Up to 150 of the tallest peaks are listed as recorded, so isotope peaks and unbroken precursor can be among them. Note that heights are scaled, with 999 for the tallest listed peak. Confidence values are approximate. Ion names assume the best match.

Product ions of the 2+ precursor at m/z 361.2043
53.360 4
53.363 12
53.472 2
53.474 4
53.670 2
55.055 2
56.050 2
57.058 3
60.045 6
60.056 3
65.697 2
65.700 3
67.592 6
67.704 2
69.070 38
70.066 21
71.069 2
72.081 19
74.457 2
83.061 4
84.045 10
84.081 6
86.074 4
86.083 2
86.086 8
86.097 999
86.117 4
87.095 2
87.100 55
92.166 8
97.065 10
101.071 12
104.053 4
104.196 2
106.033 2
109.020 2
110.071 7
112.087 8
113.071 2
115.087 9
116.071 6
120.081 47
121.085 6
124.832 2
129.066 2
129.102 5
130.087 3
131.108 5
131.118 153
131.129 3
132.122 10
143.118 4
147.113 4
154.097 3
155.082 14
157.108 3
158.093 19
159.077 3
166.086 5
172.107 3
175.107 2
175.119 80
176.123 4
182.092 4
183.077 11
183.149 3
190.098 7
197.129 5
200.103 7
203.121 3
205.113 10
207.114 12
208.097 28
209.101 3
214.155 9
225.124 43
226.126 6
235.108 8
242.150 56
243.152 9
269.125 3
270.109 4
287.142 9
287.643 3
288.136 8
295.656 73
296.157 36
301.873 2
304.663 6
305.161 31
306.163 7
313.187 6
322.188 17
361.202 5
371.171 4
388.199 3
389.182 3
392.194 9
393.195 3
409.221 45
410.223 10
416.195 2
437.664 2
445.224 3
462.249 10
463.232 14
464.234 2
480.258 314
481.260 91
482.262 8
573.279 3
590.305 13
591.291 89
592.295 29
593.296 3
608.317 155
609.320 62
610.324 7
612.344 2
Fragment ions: 60.045 = imm(S); 86.097 = imm(L/I); 87.100 = imm(L/I) iso1; 101.071 = a2; 112.087 = imm(R-NH3); 120.081 = imm(F); 121.085 = imm(F) iso1; 129.066 = b2; 157.108 = y1-H2O; 158.093 = y1-NH3; 159.077 = internal-AS; 175.119 = y1; 176.123 = y1 iso1; 207.114 = internal-SF-CO; 214.155 = a3; 235.108 = internal-SF; 242.150 = b3; 243.152 = b3 iso1; 305.161 = y2-NH3; 306.163 = y2-NH3 iso1; 313.187 = b4; 322.188 = y2; 361.202 = prec++; 392.194 = y3-NH3; 393.195 = y3-NH3 iso1; 409.221 = y3; 410.223 = y3 iso1; 462.249 = y4-H2O; 463.232 = y4-NH3; 464.234 = y4-NH3 iso1; 480.258 = y4; 481.260 = y4 iso1; 482.262 = y4 iso2
First choice: AGLASFR
Confidence: near certain
Not ruled out: none
PTMs: none
Precursor mass error: +3.0 ppm
Cleavages seen: 5 of 6
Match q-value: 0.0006
Protein match: Obscurin (Obscn, A2AAJ9)
Residues: 8369-8375
Precursor neutral mass: 720.394 Da
Residues whose order the peaks leave open: A1-G2

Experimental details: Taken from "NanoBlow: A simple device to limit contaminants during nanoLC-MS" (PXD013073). The specimen is from Mus musculus. Sample details: material: brain tryptic digest; dose: 500 ng peptide injected. The protease used was trypsin. Note that the data were acquired on Q Exactive with HCD fragmentation.